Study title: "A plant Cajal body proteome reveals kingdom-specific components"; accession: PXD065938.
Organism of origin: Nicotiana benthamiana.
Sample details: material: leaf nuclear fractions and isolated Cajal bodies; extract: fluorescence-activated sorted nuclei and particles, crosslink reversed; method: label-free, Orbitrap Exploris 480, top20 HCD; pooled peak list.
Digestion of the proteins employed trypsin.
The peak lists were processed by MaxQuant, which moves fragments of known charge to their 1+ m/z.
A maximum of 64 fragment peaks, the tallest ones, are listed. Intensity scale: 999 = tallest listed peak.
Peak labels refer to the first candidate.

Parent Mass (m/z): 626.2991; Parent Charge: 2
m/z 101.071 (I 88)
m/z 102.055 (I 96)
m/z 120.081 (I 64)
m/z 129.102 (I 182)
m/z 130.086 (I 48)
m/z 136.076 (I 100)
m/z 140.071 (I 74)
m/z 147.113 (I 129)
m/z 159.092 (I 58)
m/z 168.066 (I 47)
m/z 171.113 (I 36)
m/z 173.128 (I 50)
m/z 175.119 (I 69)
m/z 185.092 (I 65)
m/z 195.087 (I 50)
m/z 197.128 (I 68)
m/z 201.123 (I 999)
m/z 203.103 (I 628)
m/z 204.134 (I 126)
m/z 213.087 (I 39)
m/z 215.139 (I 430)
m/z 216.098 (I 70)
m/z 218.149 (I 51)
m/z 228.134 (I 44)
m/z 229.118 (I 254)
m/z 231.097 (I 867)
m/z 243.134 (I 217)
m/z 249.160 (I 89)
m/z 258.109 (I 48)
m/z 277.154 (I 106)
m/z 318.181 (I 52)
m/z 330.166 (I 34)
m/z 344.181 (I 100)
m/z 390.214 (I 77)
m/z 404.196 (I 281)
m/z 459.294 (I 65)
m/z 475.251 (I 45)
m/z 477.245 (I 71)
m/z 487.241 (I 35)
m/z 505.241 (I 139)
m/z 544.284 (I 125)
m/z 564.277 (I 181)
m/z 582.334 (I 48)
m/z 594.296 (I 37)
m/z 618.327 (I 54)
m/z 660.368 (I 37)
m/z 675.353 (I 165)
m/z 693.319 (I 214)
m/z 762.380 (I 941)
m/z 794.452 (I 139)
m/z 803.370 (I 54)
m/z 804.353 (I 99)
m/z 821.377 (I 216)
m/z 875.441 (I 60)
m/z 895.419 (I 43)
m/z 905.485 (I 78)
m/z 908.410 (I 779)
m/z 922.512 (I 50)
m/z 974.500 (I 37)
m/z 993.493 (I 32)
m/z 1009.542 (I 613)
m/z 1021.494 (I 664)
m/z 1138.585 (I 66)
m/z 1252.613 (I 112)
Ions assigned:
147.113 y1+ +K
204.134 y2+ +G
390.214 y3+ +W
477.245 y4+ +S
564.277 y5+ +S
693.319 y6+ +E
821.377 y7+ +Q
908.410 y8+ +S
1021.494 y9+ +L
231.097 b2+ +TE
344.181 b3+ +L
129.102 y1-H2O+
130.086 y1-NH3+
803.370 y7-H2O+
804.353 y7-NH3+
213.087 b2-H2O+
203.103 a2+
330.166 internal ELS
101.071 imm(Q)
102.055 imm(E)
159.092 imm(W)
Candidates, best first: {"TELSQESSWGK": "99%"}
Modifications: none; Monoisotopic mass: 1250.5779 Da; Error: +4.6 ppm; Bond coverage: 9 of 10; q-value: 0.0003; Observed mass: 1250.584 Da; Order not fixed by the main ion series: T1-E2